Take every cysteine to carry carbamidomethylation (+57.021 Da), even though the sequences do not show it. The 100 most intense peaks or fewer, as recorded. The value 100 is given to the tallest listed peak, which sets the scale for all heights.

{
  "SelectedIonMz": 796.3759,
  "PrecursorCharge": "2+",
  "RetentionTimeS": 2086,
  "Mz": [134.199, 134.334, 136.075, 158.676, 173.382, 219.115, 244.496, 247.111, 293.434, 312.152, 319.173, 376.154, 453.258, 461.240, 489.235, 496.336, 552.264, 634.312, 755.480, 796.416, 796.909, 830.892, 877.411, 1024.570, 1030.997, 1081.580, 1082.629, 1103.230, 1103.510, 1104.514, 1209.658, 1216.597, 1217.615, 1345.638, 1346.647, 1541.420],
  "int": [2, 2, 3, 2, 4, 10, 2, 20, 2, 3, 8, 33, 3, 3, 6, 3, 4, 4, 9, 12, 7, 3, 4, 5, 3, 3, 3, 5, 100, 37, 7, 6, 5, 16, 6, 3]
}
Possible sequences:
1. M[+15.9949]VQ[+0.9840]IPEGWSLDGSR - 90%
Modified residues: oxidation on M1 and deamidation on Q3
Formula: C68H106N18O24S
Intensity explained: 74%
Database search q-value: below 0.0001
Protein match: Putative pterin-4-alpha-carbinolamine dehydratase (FEAC_08340, A0A0D8FVU6)
Location: 1-14
Precursor neutral mass: 1590.737 Da
Order taken from the database: M1-V2, P5-E6, G7-W8, S9-D11, G12-R14
Peak assignments:
- y(10), 1103.510
- y(10) isotope, 1104.514
- b(3), 376.154
- b(2), 247.111
- y(12), 1345.638
- a(2), 219.115
- y(3), 319.173
- y(12) isotope, 1346.647
- y(11), 1216.597
- b(4), 489.235
- y(10) 2+, 552.264
- y(6), 634.312
- y(8), 877.411
- a(4), 461.240

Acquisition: Species of origin: Ferrimicrobium acidiphilum DSM 19497. Conditions of this sample: strain: DSM 19497; material: cells. Enzymatic digestion was performed using trypsin. Data were collected with HCD fragmentation on Orbitrap Fusion.